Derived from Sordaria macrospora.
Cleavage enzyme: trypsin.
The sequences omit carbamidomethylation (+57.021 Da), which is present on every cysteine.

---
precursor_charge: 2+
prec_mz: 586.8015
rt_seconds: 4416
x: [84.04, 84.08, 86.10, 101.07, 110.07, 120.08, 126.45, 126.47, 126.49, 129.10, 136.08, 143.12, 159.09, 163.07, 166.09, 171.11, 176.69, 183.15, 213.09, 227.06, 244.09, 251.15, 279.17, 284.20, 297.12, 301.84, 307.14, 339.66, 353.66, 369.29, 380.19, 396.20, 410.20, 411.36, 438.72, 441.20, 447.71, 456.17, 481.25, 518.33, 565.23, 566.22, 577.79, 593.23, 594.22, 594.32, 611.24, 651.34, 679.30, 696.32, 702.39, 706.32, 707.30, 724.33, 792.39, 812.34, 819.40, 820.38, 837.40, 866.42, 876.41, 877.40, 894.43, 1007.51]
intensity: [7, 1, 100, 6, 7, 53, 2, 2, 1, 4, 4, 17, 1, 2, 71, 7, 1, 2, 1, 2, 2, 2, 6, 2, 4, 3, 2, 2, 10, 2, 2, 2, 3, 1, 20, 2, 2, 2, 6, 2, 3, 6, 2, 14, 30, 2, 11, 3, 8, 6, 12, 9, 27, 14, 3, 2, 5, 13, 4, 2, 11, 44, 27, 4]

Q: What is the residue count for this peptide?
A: It contains 10 residues.

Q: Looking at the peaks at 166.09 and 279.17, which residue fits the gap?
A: Taking the difference yields 113.08, in agreement with leucine or isoleucine (L/I), residue mass 113.08.

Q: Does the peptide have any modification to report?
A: The answer is no.

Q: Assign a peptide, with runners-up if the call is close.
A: QDTEHLLGIF 99%

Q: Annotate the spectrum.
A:
m/z 84.04: E-18 immonium
m/z 86.10: L/I immonium
m/z 101.07: a1
m/z 110.07: H immonium
m/z 120.08: F immonium
m/z 143.12: int(LG-28)
m/z 166.09: y1
m/z 171.11: int(LG)
m/z 227.06: b2-17
m/z 244.09: b2
m/z 251.15: int(HL)
m/z 279.17: y2
m/z 284.20: int(LLG)
m/z 297.12: b5-18^2
m/z 353.66: b6-18^2
m/z 380.19: int(EHL)
m/z 410.20: b7-18^2
m/z 438.72: b8-18^2
m/z 447.71: b8^2
m/z 456.17: b4-18
m/z 577.79: p-18^2
m/z 593.23: b5-18
m/z 594.22: b5-17
m/z 611.24: b5
m/z 706.32: b6-18
m/z 707.30: b6-17
m/z 724.33: b6
m/z 819.40: b7-18
m/z 820.38: b7-17
m/z 837.40: b7
m/z 876.41: b8-18
m/z 877.40: b8-17
m/z 894.43: b8
m/z 1007.51: b9

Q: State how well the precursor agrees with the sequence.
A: Since the calculated m/z is 586.8009, the error works out to +0.9 ppm.

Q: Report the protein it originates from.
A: Beta-catenin-like protein 1 N-terminal domain-containing protein (SMACR_08676, A0A8S8ZMN8), residues 453 to 462.

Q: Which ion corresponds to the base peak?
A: Assignment for m/z 86.10: L/I immonium, i.e. the immonium ion of leucine or isoleucine.

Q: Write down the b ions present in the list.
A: b2, b5, b6, b7, b8 and b9.